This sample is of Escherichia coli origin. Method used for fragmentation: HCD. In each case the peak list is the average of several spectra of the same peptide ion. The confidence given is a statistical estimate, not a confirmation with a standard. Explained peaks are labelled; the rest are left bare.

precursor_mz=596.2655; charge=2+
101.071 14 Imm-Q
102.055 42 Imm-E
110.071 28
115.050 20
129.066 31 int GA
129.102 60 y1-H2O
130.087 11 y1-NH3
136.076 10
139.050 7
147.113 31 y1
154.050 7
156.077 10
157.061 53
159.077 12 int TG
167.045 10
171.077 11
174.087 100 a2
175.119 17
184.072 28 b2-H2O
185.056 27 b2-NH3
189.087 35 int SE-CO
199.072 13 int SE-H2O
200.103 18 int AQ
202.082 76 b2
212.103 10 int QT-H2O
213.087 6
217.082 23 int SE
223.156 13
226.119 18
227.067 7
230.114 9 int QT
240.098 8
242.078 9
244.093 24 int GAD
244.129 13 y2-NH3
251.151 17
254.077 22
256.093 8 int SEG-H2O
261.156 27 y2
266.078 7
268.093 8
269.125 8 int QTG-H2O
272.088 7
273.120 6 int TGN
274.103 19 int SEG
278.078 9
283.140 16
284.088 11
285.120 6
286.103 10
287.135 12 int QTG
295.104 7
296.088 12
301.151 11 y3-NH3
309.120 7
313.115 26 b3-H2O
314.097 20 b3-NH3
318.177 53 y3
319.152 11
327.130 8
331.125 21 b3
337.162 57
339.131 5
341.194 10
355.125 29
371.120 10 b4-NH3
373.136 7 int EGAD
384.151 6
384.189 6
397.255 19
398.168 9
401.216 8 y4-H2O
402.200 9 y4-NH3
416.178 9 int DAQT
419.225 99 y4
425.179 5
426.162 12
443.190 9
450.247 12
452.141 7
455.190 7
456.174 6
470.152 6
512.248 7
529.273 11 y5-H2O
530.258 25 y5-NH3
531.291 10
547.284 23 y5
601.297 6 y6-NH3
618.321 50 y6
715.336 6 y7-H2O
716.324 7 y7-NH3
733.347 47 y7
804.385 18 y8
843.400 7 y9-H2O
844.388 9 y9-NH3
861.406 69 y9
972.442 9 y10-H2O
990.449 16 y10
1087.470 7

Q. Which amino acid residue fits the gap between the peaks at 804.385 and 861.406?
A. With a residue mass of 57.021, glycine (G) matches the gap of 57.021.

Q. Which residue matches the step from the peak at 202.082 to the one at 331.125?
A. Spacing 129.043 -> glutamate (E), residue mass 129.043.

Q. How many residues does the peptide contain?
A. The peptide has 12 residues.

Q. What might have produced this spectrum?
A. NSEGADAQTGNK
ID confidence: 99%

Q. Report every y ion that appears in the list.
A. y1, y2, y3, y4, y5, y6, y7, y8, y9 and y10.

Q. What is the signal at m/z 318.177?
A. m/z 318.177, ion y3, the last 3 residues (GNK), charge 1+.

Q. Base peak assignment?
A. The peak at m/z 174.087 is a2: the first 2 residues (NS), charge 1+, minus CO.